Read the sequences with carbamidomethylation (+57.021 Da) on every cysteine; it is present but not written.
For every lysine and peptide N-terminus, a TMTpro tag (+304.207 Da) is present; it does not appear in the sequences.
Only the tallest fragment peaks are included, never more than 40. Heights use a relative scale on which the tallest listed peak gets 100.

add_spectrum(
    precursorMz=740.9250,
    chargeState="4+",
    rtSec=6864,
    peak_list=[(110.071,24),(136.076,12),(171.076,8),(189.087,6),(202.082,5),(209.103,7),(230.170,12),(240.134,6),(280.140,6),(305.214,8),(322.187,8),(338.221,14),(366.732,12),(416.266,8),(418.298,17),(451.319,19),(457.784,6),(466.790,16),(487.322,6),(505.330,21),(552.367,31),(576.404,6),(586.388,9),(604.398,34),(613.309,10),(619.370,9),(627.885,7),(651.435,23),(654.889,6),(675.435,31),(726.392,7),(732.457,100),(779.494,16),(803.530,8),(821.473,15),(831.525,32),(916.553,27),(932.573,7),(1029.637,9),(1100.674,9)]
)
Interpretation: ISVAGVTSSNVGYLAHAIHQVTK
Confidence in the match: confident, 99%
Elemental formula: C120[13C]14H220N32[15N]4O38
Error: -1.1 ppm
Share of listed intensity explained: 84%
Bonds covered: 17 of 22
Taxon: Homo sapiens
Neutral mass: 2959.671 Da
Peaks accounted for: 110.071 [imm H], 136.076 [imm Y], 171.076 [int. TS-H2O], 189.087 [int. TS], 202.082 [int. SN], 209.103 [int. AH], 280.140 [int. AHA], 305.214 [tag ion], 322.187 [int. LAH], 418.298 [b1], 451.319 [y1], 487.322 [b2-H2O], 505.330 [b2], 552.367 [y2], 576.404 [a3], 586.388 [b3-H2O], 604.398 [b3], 619.370 [y8^2], 651.435 [y3], 654.889 [y9^2], 675.435 [b4], 732.457 [b5], 779.494 [y4], 803.530 [a6], 821.473 [y12^2], 831.525 [b6], 916.553 [y5], 932.573 [b7], 1029.637 [y6], 1100.674 [y7]

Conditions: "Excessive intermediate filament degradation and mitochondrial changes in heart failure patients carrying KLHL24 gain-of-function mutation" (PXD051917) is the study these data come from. Biological source: Homo sapiens. Enzymatic digestion was performed using trypsin. The fragmentation method was HCD, and the measurements were made on Orbitrap Exploris 480.